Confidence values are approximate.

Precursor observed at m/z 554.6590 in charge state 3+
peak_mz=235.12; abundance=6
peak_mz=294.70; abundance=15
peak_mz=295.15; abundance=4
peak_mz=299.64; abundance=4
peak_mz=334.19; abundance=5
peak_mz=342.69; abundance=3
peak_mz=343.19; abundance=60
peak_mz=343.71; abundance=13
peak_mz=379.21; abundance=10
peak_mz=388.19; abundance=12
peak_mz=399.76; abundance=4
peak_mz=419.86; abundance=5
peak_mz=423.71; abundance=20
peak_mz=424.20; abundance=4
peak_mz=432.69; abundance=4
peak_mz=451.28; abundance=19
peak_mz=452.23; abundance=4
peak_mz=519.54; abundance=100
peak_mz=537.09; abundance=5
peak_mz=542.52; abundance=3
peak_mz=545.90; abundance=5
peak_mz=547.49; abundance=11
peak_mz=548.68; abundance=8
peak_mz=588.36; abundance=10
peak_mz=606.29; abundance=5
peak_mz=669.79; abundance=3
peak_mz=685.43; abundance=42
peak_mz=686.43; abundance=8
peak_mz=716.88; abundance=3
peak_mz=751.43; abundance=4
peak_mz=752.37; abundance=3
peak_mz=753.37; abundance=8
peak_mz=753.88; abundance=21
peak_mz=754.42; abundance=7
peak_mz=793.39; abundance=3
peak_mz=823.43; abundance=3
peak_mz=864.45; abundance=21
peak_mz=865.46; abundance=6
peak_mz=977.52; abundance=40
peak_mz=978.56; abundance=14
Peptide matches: {"(tmtpro)-WNSTALPHK(tmtpro)": "99%"}
Mods: a TMTpro tag on the N-terminus and a TMTpro tag on K9
Elemental formula: C64[13C]14H122N16[15N]4O19
Monoisotopic mass: 1660.9546 Da
Intensity explained: 55%
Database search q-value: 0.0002
Source protein: Alpha-1,2-mannosidase (KY5_6162c, A0A291QH95)
Residues: 1114-1122
Assignments:
294.70	y2(2+)
343.19	y3(2+)
388.19	b4-H2O(2+)
399.76	y4(2+)
423.71	b5-H2O(2+)
432.69	b5(2+)
451.28	y1
452.23	y1 isotope
588.36	y2
606.29	b8(2+)
685.43	y3
686.43	y3 isotope
793.39	b4
864.45	b5
865.46	b5 isotope
977.52	b6
978.56	b6 isotope

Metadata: The sample material stems from Streptomyces formicae. The sample: material: whole-cell biomass; medium: SFM agar; time: 5 days growth. Proteins were proteolysed with trypsin. Instrument = Orbitrap Eclipse; fragmentation = CID. Fragments were measured at unit resolution, so match them within 0.5 m/z.